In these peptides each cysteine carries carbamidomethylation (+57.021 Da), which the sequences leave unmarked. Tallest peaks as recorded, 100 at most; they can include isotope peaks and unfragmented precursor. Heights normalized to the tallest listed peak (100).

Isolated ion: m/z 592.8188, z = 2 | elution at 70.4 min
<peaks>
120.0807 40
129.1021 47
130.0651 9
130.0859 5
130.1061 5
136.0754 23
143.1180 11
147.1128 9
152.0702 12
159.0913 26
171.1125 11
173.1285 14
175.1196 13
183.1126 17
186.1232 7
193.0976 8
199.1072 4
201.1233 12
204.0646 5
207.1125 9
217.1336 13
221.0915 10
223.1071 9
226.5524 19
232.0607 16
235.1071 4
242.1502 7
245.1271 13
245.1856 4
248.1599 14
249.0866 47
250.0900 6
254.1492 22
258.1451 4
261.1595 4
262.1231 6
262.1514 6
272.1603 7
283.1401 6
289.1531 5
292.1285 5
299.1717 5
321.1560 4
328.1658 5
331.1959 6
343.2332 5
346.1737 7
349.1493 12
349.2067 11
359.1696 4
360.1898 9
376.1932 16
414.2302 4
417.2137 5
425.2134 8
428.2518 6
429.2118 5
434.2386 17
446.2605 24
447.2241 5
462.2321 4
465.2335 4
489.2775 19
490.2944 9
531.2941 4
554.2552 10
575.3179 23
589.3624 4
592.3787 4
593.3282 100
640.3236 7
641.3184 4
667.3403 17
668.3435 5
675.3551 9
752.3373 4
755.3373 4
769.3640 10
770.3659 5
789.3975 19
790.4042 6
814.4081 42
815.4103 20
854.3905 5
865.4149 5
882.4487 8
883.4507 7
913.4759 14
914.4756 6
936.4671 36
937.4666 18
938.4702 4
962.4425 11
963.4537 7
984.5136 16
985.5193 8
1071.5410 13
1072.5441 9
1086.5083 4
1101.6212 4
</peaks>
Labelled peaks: 175.1196 -> y1 +R, 262.1514 -> y2 +S, 425.2134 -> y3 +Y, 554.2552 -> y4 +E, 667.3403 -> y5 +L, 814.4081 -> y6 +F, 913.4759 -> y7 +V, 984.5136 -> y8 +A, 1071.5410 -> y9 +S, 201.1233 -> b2 +LS, 272.1603 -> b3 +A, 245.1271 -> y2-NH3, 183.1126 -> b2-H2O, 254.1492 -> b3-H2O, 173.1285 -> a2, 258.1451 -> int(SAV), 120.0807 -> immonium F, 136.0754 -> immonium Y, 668.3435 -> y5 13C, 815.4103 -> y6 13C, 914.4756 -> y7 13C, 985.5193 -> y8 13C, 1072.5441 -> y9 13C
Rank 1: LSAVFLEYSR, high
Chemical formula: C55H85N13O16
Theoretical neutral mass: 1183.6237 Da
Precursor mass error: -0.6 ppm
Cleavages seen: 9 of 9
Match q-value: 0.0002
Organism: Fervidobacterium pennivorans

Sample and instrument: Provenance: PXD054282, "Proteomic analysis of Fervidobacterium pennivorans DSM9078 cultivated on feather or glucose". Derived from Fervidobacterium pennivorans DSM 9078. Sample details: strain: DSM 9078; genome: CP003260. Cleaved with trypsin. The data come from Orbitrap Exploris 480.